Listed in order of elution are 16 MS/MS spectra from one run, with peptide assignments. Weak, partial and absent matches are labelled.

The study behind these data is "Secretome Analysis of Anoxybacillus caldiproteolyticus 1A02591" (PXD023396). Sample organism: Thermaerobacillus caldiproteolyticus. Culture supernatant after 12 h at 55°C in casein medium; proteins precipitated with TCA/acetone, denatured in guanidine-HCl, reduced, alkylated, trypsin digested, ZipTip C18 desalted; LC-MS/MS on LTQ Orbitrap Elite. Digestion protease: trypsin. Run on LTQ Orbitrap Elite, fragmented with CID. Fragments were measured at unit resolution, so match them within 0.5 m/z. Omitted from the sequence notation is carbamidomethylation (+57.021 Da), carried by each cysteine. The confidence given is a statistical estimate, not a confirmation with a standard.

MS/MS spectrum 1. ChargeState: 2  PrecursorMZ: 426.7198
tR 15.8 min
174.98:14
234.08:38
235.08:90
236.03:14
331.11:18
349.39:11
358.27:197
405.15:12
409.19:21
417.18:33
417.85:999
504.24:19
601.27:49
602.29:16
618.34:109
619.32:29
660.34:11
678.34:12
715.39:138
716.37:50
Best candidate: unknown

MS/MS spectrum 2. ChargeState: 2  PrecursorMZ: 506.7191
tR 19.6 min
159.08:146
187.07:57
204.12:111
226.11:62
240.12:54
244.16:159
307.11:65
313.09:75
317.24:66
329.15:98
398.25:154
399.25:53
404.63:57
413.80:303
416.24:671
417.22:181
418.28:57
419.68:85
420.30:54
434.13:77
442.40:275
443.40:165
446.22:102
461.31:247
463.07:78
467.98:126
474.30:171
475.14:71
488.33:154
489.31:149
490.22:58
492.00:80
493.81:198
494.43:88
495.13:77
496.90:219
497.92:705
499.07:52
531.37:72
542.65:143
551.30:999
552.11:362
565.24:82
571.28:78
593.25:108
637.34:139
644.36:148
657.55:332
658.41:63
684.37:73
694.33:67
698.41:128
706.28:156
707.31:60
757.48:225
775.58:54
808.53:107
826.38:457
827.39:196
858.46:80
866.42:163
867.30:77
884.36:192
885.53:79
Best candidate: not identified

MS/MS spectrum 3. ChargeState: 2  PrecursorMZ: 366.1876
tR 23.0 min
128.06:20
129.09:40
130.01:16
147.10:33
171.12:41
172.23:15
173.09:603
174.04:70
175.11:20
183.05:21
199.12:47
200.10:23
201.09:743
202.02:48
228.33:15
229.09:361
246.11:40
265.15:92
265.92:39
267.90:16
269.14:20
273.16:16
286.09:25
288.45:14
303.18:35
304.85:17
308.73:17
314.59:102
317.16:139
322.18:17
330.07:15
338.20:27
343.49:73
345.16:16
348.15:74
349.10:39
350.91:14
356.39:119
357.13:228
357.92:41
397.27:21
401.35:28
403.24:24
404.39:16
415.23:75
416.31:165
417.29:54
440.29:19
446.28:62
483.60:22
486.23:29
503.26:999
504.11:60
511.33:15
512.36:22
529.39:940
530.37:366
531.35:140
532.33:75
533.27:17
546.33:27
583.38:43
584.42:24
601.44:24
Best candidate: DLGEAAR
Certainty: 0.95
Peak annotations:
- 201.09: a2
- 229.09: b2
- 246.11: y2
- 286.09: b3
- 317.16: y3
- 357.13: p-H2O++
- 397.27: b4-H2O
- 415.23: b4
- 446.28: y4
- 503.26: y5
- 504.11: y5 13C

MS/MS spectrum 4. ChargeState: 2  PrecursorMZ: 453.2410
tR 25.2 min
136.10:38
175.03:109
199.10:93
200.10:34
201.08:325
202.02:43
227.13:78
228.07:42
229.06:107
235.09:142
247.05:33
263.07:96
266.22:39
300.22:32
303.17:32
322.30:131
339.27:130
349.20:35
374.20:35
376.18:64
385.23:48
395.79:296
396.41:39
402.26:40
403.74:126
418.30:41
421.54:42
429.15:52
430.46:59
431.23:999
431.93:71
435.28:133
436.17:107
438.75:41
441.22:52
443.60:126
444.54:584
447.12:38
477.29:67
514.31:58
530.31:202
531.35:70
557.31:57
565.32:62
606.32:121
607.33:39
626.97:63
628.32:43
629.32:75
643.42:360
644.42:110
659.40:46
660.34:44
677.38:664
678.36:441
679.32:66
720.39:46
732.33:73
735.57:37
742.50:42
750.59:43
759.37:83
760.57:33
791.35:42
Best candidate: DLAEKAMK
Certainty: 0.98
Peak annotations:
- 201.08: a2
- 229.06: b2
- 300.22: b3
- 339.27: y6++
- 349.20: y3
- 395.79: y7++
- 429.15: b4
- 444.54: p-H2O++
- 477.29: y4
- 557.31: b5
- 606.32: y5
- 607.33: y5 13C
- 628.32: b6
- 659.40: y6-H2O
- 677.38: y6
- 759.37: b7

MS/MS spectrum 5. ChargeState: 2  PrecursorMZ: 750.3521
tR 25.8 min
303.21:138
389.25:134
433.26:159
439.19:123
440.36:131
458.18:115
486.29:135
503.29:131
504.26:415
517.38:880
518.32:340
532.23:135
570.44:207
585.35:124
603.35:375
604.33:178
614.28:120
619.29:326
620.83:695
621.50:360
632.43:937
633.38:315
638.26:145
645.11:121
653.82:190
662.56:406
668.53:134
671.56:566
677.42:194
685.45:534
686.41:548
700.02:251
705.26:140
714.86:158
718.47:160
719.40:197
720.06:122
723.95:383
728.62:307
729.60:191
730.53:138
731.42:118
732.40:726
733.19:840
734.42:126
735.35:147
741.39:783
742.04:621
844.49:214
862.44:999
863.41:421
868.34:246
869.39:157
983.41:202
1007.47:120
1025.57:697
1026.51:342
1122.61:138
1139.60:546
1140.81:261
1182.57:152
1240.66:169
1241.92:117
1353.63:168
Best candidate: TGTTNYDDDTIRK
Certainty: 0.99
Peak annotations:
- 303.21: y2
- 458.18: b5-NH3
- 517.38: y4
- 518.32: y4 13C
- 570.44: y9++
- 620.83: y10++
- 632.43: y5
- 633.38: y5 13C
- 638.26: b6
- 671.56: y11++
- 677.42: b12++
- 700.02: y12++
- 735.35: b7-H2O
- 741.39: p-H2O++
- 844.49: y7-H2O
- 862.44: y7
- 863.41: y7 13C
- 868.34: b8
- 869.39: b8 13C
- 983.41: b9
- 1025.57: y8
- 1026.51: y8 13C
- 1139.60: y9
- 1240.66: y10
- 1353.63: b12

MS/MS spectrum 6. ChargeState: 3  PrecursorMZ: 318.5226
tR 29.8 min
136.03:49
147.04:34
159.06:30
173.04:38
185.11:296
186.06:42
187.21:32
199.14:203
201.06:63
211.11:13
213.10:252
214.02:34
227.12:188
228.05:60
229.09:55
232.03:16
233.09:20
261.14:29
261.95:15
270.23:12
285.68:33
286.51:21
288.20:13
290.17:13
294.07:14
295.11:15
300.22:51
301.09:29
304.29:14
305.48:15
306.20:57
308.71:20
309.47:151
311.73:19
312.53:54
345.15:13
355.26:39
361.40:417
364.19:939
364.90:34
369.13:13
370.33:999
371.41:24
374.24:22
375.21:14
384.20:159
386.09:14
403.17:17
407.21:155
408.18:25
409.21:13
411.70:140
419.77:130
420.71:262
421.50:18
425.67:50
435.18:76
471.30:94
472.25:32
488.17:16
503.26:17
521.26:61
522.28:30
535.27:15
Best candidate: ILSGSAHLR
Certainty: 0.55
Alternatives: something unlisted, probability 0.45
Peak annotations:
- 199.14: a2
- 213.10: y3++
- 227.12: b2
- 364.19: y7++
- 407.21: y3-H2O
- 408.18: y3-H2O 13C
- 411.70: y8-H2O++
- 420.71: y8++

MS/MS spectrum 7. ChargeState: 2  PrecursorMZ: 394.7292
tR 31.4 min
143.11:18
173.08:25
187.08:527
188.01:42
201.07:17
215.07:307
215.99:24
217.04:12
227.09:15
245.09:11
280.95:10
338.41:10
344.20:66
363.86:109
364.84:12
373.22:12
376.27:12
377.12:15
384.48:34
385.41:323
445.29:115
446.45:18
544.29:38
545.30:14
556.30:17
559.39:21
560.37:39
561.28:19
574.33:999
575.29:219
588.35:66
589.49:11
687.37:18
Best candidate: TLEGQLK
Certainty: 0.60
Alternatives: something unlisted, probability 0.40
Peak annotations:
- 187.08: a2
- 215.07: b2
- 344.20: b3
- 385.41: p-H2O++
- 445.29: y4
- 446.45: y4 13C
- 574.33: y5
- 575.29: y5 13C

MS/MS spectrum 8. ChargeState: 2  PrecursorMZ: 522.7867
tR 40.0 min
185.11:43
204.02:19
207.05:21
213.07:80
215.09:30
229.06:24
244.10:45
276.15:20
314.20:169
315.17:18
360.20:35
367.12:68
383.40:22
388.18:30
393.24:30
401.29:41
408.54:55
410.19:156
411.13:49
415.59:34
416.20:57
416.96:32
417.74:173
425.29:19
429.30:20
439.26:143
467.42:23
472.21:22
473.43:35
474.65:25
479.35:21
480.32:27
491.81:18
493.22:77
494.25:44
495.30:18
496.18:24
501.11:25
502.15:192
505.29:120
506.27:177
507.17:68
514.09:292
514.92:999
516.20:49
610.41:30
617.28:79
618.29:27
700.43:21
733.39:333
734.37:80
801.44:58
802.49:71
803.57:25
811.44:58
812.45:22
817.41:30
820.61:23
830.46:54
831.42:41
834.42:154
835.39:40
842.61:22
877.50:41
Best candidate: no reliable match

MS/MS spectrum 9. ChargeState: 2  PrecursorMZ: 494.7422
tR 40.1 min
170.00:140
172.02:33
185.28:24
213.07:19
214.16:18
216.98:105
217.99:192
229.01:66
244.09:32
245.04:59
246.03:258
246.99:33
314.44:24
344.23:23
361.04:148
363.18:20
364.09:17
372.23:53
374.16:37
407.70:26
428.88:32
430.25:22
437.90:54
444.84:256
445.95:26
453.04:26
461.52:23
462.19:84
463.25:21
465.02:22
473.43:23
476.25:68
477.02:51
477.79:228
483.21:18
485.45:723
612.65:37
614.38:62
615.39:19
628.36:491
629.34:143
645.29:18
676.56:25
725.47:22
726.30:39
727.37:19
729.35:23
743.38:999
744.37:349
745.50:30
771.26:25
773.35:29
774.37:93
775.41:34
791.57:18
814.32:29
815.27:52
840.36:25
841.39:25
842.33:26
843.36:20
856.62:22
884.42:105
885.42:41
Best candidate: NMDPELAAK
Certainty: 0.80
Alternatives: something unlisted, probability 0.20
Peak annotations:
- 217.99: a2 or y2
- 229.01: b2-NH3
- 246.03: b2
- 361.04: b3
- 485.45: p-H2O++
- 628.36: y6
- 629.34: y6 13C
- 726.30: y7-NH3
- 727.37: y7-NH3 13C
- 743.38: y7
- 744.37: y7 13C
- 771.26: b7
- 814.32: a8
- 842.33: b8

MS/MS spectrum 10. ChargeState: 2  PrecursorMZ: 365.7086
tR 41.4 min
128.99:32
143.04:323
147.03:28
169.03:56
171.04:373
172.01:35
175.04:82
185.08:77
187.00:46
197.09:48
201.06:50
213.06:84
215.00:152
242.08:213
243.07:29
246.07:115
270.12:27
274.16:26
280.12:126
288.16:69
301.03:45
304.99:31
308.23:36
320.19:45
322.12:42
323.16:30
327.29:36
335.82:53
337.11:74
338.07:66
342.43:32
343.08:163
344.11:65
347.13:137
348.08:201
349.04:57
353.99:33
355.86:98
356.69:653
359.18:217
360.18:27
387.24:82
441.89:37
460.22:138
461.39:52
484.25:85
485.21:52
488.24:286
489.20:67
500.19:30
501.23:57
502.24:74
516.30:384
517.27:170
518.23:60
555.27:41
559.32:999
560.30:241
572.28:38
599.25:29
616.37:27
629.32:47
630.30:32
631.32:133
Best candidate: LGAENVK
Certainty: 0.65
Alternatives: something unlisted, probability 0.35
Peak annotations:
- 143.04: a2
- 147.03: y1
- 171.04: b2
- 242.08: b3
- 246.07: y2
- 343.08: y3-NH3 or a4
- 356.69: p-H2O++
- 599.25: y6-H2O

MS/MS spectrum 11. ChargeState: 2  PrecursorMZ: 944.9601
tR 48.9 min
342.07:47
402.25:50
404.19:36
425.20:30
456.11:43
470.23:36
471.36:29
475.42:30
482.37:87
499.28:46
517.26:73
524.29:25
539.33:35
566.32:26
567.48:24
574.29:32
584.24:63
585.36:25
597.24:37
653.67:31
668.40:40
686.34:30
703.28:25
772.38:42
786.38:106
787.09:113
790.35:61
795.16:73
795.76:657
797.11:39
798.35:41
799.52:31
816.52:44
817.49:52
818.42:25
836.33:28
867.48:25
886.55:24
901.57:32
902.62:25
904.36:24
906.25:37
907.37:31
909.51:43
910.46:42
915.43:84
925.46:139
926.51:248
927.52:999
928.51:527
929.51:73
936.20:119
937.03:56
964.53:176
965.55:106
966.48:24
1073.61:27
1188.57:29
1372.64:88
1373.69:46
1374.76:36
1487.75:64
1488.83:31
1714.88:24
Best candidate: AIDGINPEDKGFDDARR
Certainty: 0.99
Peak annotations:
- 402.25: y3
- 470.23: b5
- 499.28: y4-H2O
- 517.26: y4
- 566.32: b6-H2O
- 584.24: b6
- 585.36: b6 13C
- 786.38: y14-H2O++
- 795.76: y14++
- 836.33: y7
- 909.51: y16++
- 925.46: b9
- 936.20: p-H2O++
- 964.53: y8
- 965.55: y8 13C
- 1372.64: b13
- 1373.69: b13 13C
- 1487.75: b14
- 1488.83: b14 13C
- 1714.88: b16

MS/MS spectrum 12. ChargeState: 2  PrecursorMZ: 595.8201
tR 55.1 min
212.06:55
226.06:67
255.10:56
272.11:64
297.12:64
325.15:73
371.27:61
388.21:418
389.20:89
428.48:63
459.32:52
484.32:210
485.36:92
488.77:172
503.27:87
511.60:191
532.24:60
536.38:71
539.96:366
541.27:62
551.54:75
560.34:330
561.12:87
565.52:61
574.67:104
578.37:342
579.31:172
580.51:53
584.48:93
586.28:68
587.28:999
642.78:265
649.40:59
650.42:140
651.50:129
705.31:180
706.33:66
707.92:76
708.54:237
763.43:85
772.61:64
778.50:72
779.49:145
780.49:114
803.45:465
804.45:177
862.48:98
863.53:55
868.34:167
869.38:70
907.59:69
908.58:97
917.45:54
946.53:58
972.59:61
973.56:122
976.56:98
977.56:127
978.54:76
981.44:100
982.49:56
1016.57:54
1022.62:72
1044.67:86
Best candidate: GRDVLFDNVR
Certainty: 0.90
Peak annotations:
- 371.27: y3-NH3
- 388.21: y3
- 389.20: y3 13C
- 503.27: y4
- 541.27: b5
- 587.28: p-H2O++
- 650.42: y5
- 763.43: y6
- 803.45: b7
- 804.45: b7 13C
- 862.48: y7
- 863.53: y7 13C
- 917.45: b8
- 977.56: y8
- 978.54: y8 13C
- 1016.57: b9

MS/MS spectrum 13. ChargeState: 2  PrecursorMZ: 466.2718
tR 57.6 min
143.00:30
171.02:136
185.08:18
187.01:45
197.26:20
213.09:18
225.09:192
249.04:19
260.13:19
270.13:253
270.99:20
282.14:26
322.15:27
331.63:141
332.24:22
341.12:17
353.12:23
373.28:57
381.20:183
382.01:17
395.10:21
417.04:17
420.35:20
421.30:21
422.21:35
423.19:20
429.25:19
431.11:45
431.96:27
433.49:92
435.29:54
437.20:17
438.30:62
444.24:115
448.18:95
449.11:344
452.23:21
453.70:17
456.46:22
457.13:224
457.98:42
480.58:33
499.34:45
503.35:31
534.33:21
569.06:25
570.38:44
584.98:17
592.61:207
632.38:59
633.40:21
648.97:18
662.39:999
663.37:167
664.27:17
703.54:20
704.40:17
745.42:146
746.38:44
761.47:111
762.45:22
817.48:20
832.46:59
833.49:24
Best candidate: GIVYPINR
Certainty: 0.30
Alternatives: something unlisted, probability 0.70
Peak annotations:
- 171.02: b2
- 270.13: b3
- 331.63: y5++
- 381.20: y6++
- 457.13: p-H2O++
- 499.34: y4
- 662.39: y5
- 663.37: y5 13C
- 761.47: y6
- 762.45: y6 13C

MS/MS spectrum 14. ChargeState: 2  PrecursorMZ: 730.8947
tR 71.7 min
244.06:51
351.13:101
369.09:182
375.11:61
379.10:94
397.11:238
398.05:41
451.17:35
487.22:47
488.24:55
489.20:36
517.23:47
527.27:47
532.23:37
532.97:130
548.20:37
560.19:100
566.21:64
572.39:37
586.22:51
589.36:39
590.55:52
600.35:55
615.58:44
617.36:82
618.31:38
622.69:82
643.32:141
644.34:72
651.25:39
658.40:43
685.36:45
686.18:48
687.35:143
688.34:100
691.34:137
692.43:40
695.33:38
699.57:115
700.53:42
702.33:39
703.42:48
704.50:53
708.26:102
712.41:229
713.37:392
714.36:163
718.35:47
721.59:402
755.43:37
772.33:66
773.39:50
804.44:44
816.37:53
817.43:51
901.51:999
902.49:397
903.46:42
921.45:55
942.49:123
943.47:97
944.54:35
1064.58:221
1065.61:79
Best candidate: [Gln->pyro-Glu]-QATIYPITSKPMK
Certainty: 0.90
Peak annotations:
- 369.09: a4
- 375.11: y3
- 379.10: b4-H2O
- 397.11: b4
- 398.05: b4 13C
- 532.23: a5
- 532.97: y9++
- 560.19: b5
- 589.36: y10++
- 691.34: y6
- 692.43: y6 13C
- 721.59: p-H2O++
- 804.44: y7
- 901.51: y8
- 902.49: y8 13C
- 1064.58: y9
- 1065.61: y9 13C

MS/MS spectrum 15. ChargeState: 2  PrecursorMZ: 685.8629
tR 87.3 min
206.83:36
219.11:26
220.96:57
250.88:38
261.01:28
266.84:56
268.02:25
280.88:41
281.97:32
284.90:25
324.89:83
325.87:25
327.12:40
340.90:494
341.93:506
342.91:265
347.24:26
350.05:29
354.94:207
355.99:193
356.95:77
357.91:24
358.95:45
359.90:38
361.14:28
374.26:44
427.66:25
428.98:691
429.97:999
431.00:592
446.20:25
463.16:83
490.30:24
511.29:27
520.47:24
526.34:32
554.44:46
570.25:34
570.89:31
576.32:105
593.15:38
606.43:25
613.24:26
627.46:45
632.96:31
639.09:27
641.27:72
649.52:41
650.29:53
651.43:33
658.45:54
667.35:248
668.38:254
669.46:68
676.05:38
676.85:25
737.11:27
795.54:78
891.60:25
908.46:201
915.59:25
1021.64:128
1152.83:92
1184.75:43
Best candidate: LLNDPELLLMEA
Certainty: 0.55
Alternatives: something unlisted, probability 0.45
Peak annotations:
- 219.11: y2
- 340.90: b3
- 350.05: y3
- 463.16: y4
- 576.32: y5
- 795.54: b7
- 891.60: b8-NH3
- 908.46: b8
- 915.59: y8
- 1021.64: b9
- 1152.83: b10

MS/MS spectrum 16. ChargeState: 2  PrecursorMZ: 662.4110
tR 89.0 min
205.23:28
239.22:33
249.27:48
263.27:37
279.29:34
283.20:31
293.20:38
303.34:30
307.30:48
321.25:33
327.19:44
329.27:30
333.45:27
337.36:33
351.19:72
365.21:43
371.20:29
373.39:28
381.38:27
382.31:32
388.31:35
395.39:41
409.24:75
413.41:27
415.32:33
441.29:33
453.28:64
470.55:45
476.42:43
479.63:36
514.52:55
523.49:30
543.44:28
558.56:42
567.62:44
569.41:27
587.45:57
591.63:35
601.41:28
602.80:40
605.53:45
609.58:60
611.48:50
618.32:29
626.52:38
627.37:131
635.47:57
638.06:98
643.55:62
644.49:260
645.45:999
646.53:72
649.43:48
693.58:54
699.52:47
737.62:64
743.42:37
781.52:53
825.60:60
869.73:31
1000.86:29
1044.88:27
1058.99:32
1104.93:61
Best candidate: no peptide assigned